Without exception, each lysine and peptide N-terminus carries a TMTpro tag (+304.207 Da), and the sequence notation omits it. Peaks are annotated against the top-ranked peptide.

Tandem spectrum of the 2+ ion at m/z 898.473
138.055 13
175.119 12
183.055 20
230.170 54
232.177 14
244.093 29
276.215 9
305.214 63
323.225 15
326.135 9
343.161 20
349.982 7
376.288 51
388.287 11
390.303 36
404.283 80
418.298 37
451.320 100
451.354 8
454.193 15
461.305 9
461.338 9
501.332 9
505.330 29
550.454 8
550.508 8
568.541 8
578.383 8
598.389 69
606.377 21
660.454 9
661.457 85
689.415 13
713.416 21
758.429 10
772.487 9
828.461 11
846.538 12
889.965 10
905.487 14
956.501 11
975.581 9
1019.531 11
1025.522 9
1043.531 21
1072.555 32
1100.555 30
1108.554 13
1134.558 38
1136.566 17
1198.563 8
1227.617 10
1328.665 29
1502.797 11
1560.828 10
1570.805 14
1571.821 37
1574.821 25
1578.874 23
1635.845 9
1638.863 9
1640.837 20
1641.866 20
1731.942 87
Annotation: 451.320: y1 +K, 598.389: y2 +F, 713.416: y3 +D, 956.501: y5 +EN, 1043.531: y6 +S, 404.283: b1 +V, 505.330: b2 +T, 606.377: b3 +T, 1198.563: b8, 1025.522: y6-H2O, 1227.617: y8-CH4SO, 1328.665: y9-CH4SO, 689.415: b4-CH4SO, 905.487: b6-CH4SO, 1019.531: b7-CH4SO, 1134.558: b8-CH4SO, 376.288: a1, 578.383: a3, 889.965: prec-NH3++, 305.214: cleaved tag
Rank 1: VTTM[+15.9949]SENDFK 99%
PTMs: oxidation on M4; Elemental formula: C65[13C]14H128N14[15N]4O26S; Calculated monoisotopic mass: 1794.9319 Da; Intensity explained: 42%; Bonds covered: 8 of 9; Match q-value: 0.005; From protein: Junctional adhesion molecule B (Jam2, Q9JI59); Order not shown by the fragments: E6-N7

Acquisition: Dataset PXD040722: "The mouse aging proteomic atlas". The sample was taken from Mus musculus. Recorded for this sample: strain: C57BL/6J; genotype: wild type; mixed in run: ages 6, 15, 24 and 30 months. Digestion: trypsin. Instrument: Orbitrap Fusion Lumos.